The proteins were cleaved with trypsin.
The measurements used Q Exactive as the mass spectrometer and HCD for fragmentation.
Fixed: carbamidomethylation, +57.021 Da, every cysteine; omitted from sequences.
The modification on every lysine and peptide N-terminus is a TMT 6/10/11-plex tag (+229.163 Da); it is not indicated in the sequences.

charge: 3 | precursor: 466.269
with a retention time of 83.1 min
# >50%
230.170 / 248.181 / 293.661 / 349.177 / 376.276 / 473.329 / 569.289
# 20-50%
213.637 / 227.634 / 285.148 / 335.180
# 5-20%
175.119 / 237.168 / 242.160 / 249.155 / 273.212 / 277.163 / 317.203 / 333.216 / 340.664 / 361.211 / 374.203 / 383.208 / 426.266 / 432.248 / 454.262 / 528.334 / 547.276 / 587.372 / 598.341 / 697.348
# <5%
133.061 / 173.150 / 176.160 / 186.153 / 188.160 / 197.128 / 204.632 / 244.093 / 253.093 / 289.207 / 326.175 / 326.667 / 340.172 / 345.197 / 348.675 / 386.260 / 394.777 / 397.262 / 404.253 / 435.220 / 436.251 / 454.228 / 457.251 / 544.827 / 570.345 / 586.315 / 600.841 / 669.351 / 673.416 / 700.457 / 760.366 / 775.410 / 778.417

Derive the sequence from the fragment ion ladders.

Precursor neutral mass is 1395.785 Da (m/z 466.269, charge state 3+).

The y-ion series, read from the C-terminus, with a start of 19.018 (water plus a proton):
y1 376.276: +357.258 = K(+229.16)
y2 473.329: +97.053 = P
y3 587.372: +114.043 = N
y4 700.457: +113.085 = L/I
From: last y ion; to: whole peptide (MH+); difference: 696.34 = a gap (residues unknown)

b ladder, read from the N-terminal end, beginning with a proton (1.007):
b1 317.203: +316.196 = S with the terminal +229.16
b2 454.262: +137.059 = H
b3 569.289: +115.027 = D
b4 697.348: +128.059 = Q

The matching sequence is SHDQLNPK, which has a calculated mass of 1395.788 Da. The ladders do not distinguish L from I.

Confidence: 99%
Peaks accounted for: 376.276 y1, 473.329 y2, 237.168 y2²⁺, 587.372 y3, 700.457 y4, 317.203 b1, 454.262 b2, 227.634 b2²⁺, 569.289 b3, 285.148 b3²⁺, 697.348 b4, 349.177 b4²⁺, 570.345 y3-NH3, 436.251 b2-H2O, 340.172 b4-H2O²⁺, 340.664 b4-NH3²⁺, 454.228 b6-NH3²⁺, 289.207 a1, 426.266 a2, 669.351 a4, 244.093 int. DQ, 253.093 int. HD, 230.170 intact tag